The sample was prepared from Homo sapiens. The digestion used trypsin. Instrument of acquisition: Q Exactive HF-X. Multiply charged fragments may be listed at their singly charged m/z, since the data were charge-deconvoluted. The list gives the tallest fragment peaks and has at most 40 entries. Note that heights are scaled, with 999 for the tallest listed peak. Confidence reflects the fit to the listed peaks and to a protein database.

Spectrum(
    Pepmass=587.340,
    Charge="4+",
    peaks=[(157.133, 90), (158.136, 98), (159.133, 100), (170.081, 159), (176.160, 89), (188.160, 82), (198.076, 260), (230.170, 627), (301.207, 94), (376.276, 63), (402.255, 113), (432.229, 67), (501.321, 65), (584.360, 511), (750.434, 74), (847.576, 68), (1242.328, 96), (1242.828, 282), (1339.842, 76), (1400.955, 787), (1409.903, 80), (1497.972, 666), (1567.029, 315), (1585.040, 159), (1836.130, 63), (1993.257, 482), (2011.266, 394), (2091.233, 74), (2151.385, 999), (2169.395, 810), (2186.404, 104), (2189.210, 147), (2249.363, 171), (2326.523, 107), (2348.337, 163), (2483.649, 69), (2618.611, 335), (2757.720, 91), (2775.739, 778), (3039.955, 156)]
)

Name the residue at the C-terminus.
K, that is, lysine.

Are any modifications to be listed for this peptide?
Yes. To be listed: a TMT 6/10/11-plex tag on the N-terminus, phosphorylation on T4, phosphorylation on S6, a TMT 6/10/11-plex tag on K9, a TMT 6/10/11-plex tag on K11 and a TMT 6/10/11-plex tag on K13.

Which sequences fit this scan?
(+229.16)-ATVT(+79.97)PS(+79.97)PVK(+229.16)GK(+229.16)GK(+229.16) (almost certain)

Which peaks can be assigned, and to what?
376.276 = y1+ | 847.576 = y4+ | 1400.955 = y7+ | 301.207 = b1+ | 402.255 = b2+ | 501.321 = b3+ | 1567.029 = y9-H3PO4+ | 584.360 = b4-H3PO4+ | 230.170 = whole tag